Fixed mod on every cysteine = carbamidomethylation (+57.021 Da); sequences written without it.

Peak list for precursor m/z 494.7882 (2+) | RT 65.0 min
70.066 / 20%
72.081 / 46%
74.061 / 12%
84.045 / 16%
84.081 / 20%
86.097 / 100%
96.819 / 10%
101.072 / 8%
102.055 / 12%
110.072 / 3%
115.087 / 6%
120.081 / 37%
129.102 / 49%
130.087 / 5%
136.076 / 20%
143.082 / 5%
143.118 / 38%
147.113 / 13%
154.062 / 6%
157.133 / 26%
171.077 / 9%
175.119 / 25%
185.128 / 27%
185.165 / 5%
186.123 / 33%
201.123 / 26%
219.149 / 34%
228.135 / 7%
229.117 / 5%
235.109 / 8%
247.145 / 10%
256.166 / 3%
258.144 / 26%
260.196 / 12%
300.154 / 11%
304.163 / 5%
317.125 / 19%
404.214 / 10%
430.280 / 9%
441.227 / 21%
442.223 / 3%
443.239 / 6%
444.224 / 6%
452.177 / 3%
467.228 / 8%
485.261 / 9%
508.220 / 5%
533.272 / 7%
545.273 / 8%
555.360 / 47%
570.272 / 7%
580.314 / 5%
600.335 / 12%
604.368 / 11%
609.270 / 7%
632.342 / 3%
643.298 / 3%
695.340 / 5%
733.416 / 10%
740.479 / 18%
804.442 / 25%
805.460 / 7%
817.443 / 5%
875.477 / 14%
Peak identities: no ion series assigned
Potential peptides: unknown
Precursor neutral mass: 987.562 Da

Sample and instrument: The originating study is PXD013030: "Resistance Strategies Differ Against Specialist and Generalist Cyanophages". The enzyme used for digestion was trypsin. Spectra from Q Exactive, fragmentation method HCD.